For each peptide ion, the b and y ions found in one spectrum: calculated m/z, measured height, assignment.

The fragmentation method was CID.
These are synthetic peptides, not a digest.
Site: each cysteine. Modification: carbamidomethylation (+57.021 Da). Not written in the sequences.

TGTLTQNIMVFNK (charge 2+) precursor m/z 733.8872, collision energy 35
260.124 7 b3
261.156 24 y2
373.208 10 b4
376.212 1 y6^2
408.224 100 y3
433.234 1 y7^2
474.256 11 b5
497.263 1 y8^2
507.293 52 y4
547.787 3 y9^2
602.314 11 b6
604.329 16 y10^2
638.333 67 y5
654.853 20 y11^2
683.363 6 y12^2
716.357 73 b7
751.417 20 y6
829.441 22 b8
865.460 49 y7
960.482 22 b9
993.519 45 y8
1059.550 71 b10
1094.566 75 y9
1206.619 24 b11
1207.650 21 y10
1308.698 2 y11
1320.662 25 b12

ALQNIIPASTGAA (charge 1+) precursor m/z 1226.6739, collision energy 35
406.193 1 y5
427.230 1 b4
477.230 1 y6
540.314 6 b5
574.283 100 y7
653.398 18 b6
687.367 18 y8
750.451 1 b7
800.451 2 y9
821.488 13 b8
908.520 13 b9
914.494 4 y10
1009.568 22 b10
1042.553 5 y11
1066.589 10 b11
1137.626 73 b12
1155.637 1 y12

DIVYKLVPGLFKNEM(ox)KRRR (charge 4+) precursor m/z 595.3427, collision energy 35
175.119 3 y1
229.118 16 b2
244.164 1 y3^2
308.212 1 y4^2
310.176 1 b5^2
328.187 12 b3
331.220 1 y2
335.851 1 y7^3
366.718 1 b6^2
378.549 3 y8^3
381.729 4 y5^2
416.252 3 b7^2
427.572 10 y9^3
446.251 4 y6^2
458.611 1 b12^3
465.266 6 y10^3
484.273 5 y11^3
487.321 3 y3
491.250 5 b4
493.289 10 b9^2
503.272 19 y7^2
549.647 17 y13^3
549.832 17 b10^2
567.320 59 y8^2
587.342 9 y14^3
588.652 1 b15^3
615.416 2 y4
619.345 6 b5
623.366 2 b11^2
640.854 27 y9^2
684.395 52 y16^3
687.413 6 b12^2
697.396 14 y10^2
725.907 15 y11^2
732.429 15 b6
735.417 15 b18^3
744.435 6 b13^2
755.112 6 y18^3
762.452 7 y5
774.433 100 y12^2
808.956 3 b14^2
823.967 17 y13^2
831.497 15 b7
880.509 26 y14^2
882.474 1 b15^2
891.494 1 y6
928.550 1 b8
944.557 4 y15^2
946.521 1 b16^2
985.572 11 b9
1005.537 1 y7
1024.572 1 b17^2
1026.088 1 y16^2
1075.623 1 y17^2
1098.656 4 b10
1102.622 1 b18^2
1245.724 1 b11
1373.819 1 b12
1547.859 1 y12

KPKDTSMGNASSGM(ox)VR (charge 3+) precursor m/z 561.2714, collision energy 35
175.119 4 y1
211.115 1 y3^2
226.155 12 b2
235.142 1 b4^2
274.187 6 y2
283.142 2 y5^2
326.658 5 y6^2
329.182 1 b6^2
354.250 4 b3
362.176 7 y7^2
394.702 4 b7^2
421.223 5 y3
423.213 4 b8^2
447.709 8 y9^2
469.277 12 b4
478.244 38 y4
480.234 22 b9^2
513.229 9 y10^2
515.753 74 b10^2
565.276 9 y5
570.325 5 b5
602.785 16 b12^2
607.269 5 y12^2
631.296 3 b13^2
652.308 100 y6
657.357 8 b6
664.782 3 y13^2
723.345 22 y7
728.830 21 y14^2
754.348 8 b15^2
777.356 55 y15^2
788.397 9 b7
837.388 4 y8
845.419 8 b8
894.410 6 y9
959.461 4 b9
1025.450 1 y10
1030.499 2 b10
1112.482 1 y11
1117.531 1 b11
1213.530 1 y12
1328.557 1 y13

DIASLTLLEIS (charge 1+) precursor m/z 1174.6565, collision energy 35
348.177 1 y3
387.187 1 b4
461.261 1 y4
500.271 1 b5
574.345 1 y5
601.319 1 b6
675.392 1 y6
714.403 6 b7
788.476 1 y7
827.487 15 b8
875.508 1 y8
946.546 1 y9
956.530 62 b9
1059.630 1 y10
1069.614 100 b10

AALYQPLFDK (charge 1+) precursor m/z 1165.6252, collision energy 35
409.208 7 y3
419.229 2 b4
522.292 3 y4
547.287 4 b5
619.345 100 y5
644.340 2 b6
747.404 3 y6
757.424 7 b7
904.493 11 b8
910.467 14 y7
1019.520 6 b9
1023.551 10 y8
1094.588 1 y9

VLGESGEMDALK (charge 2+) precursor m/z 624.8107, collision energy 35
213.160 17 b2
260.197 4 y2
270.181 8 b3
331.234 9 y3
382.186 7 y7^2
399.224 12 b4
446.261 11 y4
486.256 13 b5
490.224 5 y9^2
518.734 24 y10^2
543.277 9 b6
575.276 20 y11^2
577.301 13 y5
672.320 6 b7
706.344 7 y6
763.365 40 y7
803.360 18 b8
850.398 44 y8
918.387 25 b9
979.440 8 y9
989.424 8 b10
1036.462 100 y10
1102.509 18 b11
1149.546 3 y11

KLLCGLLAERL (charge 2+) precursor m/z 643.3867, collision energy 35
242.186 7 b2
288.203 12 y2
343.207 1 b6^2
355.270 9 b3
386.240 1 y7^2
417.246 7 y3
435.267 1 b8^2
466.255 4 y8^2
488.283 29 y4
515.301 6 b4
572.323 5 b5
577.839 100 b10^2
579.339 6 y10^2
601.367 32 y5
685.407 12 b6
714.451 9 y6
771.472 51 y7
798.491 14 b7
869.528 6 b8
931.503 66 y8
998.570 9 b9
1044.587 68 y9
1154.671 1 b10
1157.671 35 y10

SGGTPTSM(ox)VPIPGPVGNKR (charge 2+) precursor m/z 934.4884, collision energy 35
303.130 1 b4
303.214 1 y2
400.183 1 b5
417.257 1 y3
469.283 1 y9^2
474.278 5 y4
501.230 2 b6
517.809 1 y10^2
567.343 1 y11^2
573.347 1 y5
588.262 1 b7
670.399 5 y6
684.377 1 y13^2
727.421 5 y7
735.298 3 b8
783.427 25 y15^2
824.474 100 y8
834.366 9 b9
847.433 1 b18^2
862.462 5 y17^2
937.558 1 y9
1034.611 80 y10
1044.503 14 b11
1133.679 11 y11
1141.556 1 b12
1198.577 2 b13
1280.714 3 y12
1295.630 1 b14
1367.746 3 y13
1394.698 1 b15
1451.720 1 b16
1468.794 1 y14
1565.763 3 b17
1565.847 3 y15
1693.858 2 b18
1723.916 1 y17

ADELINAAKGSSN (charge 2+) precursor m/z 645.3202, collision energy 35
187.071 2 b2
220.093 10 y2
282.143 1 y6^2
307.125 1 y3
316.114 8 b3
364.146 13 y4
374.683 1 y8^2
429.198 29 b4
431.225 2 y9^2
463.751 1 b9^2
487.767 1 y10^2
492.241 35 y5
492.261 35 b10^2
535.777 4 b11^2
542.282 41 b5
563.278 49 y6
579.293 6 b12^2
609.802 2 y12^2
634.315 15 y7
656.325 7 b6
727.362 25 b7
748.358 100 y8
798.399 30 b8
861.442 37 y9
926.494 30 b9
974.527 8 y10
983.516 8 b10
1070.548 36 b11
1103.569 1 y11
1157.580 22 b12
1218.596 1 y12

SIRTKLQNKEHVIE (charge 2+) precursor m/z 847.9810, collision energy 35
357.224 2 b3
360.213 1 y3
414.259 1 b7^2
458.272 1 b4
471.280 1 b8^2
497.272 5 y4
535.327 1 b9^2
555.301 1 y9^2
586.367 7 b5
619.349 1 y10^2
626.314 4 y5
668.378 18 b11^2
669.872 1 y11^2
699.451 6 b6
717.912 90 b12^2
747.923 2 y12^2
754.409 3 y6
774.454 100 b13^2
804.465 4 y13^2
827.510 7 b7
868.452 2 y7
941.553 5 b8
996.511 2 y8
1069.648 12 b9
1109.595 2 y9
1198.690 10 b10
1237.690 1 y10
1335.749 1 b11
1338.738 1 y11
1494.839 1 y12

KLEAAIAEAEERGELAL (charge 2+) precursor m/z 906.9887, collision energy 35
316.223 1 y3
371.229 3 b3
442.266 4 b4
445.266 1 y4
449.256 1 b9^2
494.259 1 y9^2
502.287 1 y5
513.303 8 b5
558.780 1 y10^2
578.298 1 b11^2
594.299 1 y11^2
626.387 18 b6
656.349 4 b12^2
658.388 8 y6
684.859 2 b13^2
686.359 1 y13^2
697.424 12 b7
749.381 39 b14^2
786.399 2 y15^2
787.431 15 y7
805.923 65 b15^2
826.467 11 b8
841.441 100 b16^2
897.504 9 b9
916.473 9 y8
987.511 24 y9
1026.547 8 b10
1116.553 24 y10
1155.589 5 b11
1187.590 51 y11
1300.674 20 y12
1311.690 5 b12
1368.712 1 b13
1371.711 10 y13
1442.749 8 y14
1497.754 3 b14
1571.791 7 y15
1610.838 1 b15
1681.875 1 b16
1684.875 3 y16

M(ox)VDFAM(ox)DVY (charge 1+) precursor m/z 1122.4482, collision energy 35
362.138 3 b3
396.177 1 y3
509.206 3 b4
543.212 2 y4
580.244 12 b5
614.249 3 y5
727.279 9 b6
761.317 2 y6
842.306 19 b7
876.344 3 y7
941.374 100 b8
975.413 1 y8

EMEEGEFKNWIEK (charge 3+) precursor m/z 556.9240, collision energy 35
195.123 1 y3^2
261.090 1 b2
276.155 3 y2
288.163 1 y4^2
345.184 2 y5^2
389.239 4 y3
390.133 1 b3
409.232 6 y6^2
482.766 28 y7^2
490.705 1 b8^2
547.287 9 y8^2
547.727 11 b9^2
575.319 1 y4
575.798 100 y9^2
576.197 100 b5
640.320 61 y10^2
640.766 61 b10^2
689.362 11 y5
704.841 64 y11^2
705.240 64 b6
761.830 1 b12^2
852.308 1 b7
964.525 1 y7
980.403 1 b8